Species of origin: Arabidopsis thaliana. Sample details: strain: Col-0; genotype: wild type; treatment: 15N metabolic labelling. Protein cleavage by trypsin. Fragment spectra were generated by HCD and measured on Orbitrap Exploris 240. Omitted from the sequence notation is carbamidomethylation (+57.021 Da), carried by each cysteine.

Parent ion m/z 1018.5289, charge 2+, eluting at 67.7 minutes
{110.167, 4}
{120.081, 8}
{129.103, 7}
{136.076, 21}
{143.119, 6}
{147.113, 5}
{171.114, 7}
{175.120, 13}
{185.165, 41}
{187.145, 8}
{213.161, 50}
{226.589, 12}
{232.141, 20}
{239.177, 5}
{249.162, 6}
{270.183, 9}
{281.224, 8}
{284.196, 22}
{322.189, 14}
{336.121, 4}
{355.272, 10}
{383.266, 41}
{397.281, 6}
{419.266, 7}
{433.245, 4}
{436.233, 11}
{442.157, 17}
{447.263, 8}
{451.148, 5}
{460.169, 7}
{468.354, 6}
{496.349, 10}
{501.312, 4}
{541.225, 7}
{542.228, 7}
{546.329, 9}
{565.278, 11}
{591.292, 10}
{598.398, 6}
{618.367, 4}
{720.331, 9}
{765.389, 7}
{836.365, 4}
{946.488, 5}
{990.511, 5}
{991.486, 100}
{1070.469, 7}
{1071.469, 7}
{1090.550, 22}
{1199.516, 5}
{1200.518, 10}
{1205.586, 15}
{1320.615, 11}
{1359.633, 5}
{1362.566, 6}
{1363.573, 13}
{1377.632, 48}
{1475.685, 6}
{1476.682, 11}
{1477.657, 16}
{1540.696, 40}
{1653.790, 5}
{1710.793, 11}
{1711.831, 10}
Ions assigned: 120.081 imm(F); 136.076 imm(Y); 143.119 IG-CO internal; 171.114 IG internal; 175.120 y1; 185.165 a2; 213.161 b2; 270.183 VIG internal; 284.196 IGL internal; 322.189 y2; 336.121 YGD internal; 355.272 a4; 383.266 b4; 436.233 y3; 447.263 IGLY internal; 451.148 YGDD internal; 468.354 a5; 496.349 b5; 565.278 y4; 765.389 y6; 946.488 b9; 991.486 y8; 1090.550 y9; 1205.586 y10; 1320.615 y11; 1359.633 y12-H2O; 1377.632 y12; 1540.696 y13; 1653.790 y14; 1710.793 y15
Best candidate: IVIGLYGDDVPQ(deam)TVENFR
ID confidence: 0.98
Close rivals: none close
Modifications: deamidation on Q12; Share of listed intensity explained: 67%; Backbone bonds with an ion: 14 of 17; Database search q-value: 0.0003; Species: Arabidopsis thaliana; Observed mass: 2035.043 Da